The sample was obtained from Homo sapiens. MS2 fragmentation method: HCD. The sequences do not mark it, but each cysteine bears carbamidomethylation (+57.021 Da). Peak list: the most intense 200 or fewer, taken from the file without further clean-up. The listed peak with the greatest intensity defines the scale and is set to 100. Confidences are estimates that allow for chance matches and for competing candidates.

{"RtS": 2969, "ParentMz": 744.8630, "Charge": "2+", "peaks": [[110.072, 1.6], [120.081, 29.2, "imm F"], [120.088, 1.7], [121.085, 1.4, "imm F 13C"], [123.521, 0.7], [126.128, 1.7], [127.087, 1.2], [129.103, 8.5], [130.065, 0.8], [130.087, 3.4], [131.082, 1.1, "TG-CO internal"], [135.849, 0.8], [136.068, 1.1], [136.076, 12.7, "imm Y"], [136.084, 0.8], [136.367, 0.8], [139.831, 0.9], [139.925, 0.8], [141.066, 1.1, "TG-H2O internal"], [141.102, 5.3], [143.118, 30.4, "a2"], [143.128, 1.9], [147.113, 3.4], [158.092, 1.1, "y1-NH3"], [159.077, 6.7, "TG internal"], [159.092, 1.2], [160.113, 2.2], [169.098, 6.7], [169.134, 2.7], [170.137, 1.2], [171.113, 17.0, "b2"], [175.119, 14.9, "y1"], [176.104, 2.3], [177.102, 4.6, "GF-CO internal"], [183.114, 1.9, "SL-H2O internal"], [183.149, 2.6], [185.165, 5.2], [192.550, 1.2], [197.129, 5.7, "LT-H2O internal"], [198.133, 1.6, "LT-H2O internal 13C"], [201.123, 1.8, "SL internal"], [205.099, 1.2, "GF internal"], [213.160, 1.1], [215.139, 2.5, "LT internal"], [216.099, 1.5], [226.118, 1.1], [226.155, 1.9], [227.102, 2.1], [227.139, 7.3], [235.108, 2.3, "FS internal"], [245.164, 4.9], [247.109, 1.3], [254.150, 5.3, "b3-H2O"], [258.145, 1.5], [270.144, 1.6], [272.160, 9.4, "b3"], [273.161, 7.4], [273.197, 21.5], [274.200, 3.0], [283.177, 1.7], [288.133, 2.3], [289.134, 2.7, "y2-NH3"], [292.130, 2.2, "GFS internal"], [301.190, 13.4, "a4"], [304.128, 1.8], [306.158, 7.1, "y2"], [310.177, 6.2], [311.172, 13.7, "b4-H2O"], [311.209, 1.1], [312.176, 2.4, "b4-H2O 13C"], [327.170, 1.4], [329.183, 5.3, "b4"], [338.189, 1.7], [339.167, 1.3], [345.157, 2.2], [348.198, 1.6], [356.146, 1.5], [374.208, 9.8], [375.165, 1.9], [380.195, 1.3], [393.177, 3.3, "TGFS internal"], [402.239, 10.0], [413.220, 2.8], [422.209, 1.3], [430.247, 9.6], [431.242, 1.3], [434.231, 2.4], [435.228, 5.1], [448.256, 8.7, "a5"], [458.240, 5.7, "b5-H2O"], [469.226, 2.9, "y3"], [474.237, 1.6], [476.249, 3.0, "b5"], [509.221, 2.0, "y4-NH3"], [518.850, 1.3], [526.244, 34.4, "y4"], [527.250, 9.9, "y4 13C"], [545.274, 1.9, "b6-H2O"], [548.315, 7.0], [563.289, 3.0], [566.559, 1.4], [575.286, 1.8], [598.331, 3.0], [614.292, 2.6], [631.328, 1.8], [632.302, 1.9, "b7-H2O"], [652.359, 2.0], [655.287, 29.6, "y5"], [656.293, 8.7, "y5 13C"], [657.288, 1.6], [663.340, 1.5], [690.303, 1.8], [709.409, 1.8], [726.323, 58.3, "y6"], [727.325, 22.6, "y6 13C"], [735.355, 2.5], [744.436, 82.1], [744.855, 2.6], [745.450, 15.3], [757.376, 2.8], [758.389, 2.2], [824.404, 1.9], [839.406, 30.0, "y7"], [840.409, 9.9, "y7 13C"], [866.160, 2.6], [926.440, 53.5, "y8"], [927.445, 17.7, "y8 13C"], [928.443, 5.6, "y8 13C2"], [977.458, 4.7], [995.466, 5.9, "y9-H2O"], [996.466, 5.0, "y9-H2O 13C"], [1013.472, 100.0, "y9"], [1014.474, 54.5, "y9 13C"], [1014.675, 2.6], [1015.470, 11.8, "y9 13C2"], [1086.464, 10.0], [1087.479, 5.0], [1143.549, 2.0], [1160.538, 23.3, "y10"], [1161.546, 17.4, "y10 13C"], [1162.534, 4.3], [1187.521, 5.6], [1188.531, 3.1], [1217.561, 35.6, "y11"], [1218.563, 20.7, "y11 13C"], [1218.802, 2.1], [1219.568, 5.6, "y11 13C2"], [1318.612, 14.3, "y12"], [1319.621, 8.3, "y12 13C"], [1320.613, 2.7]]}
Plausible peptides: {"GLTGFSSLAEGYMR": 0.99}
Theoretical neutral mass: 1487.7079 Da
Share of listed intensity explained: 69%
From protein: Protein FAM221A (FAM221A, A4D161)
Protein positions: 193-206
Organism: Homo sapiens
Neutral mass: 1487.711 Da
Residues the ladder does not order: G1-L2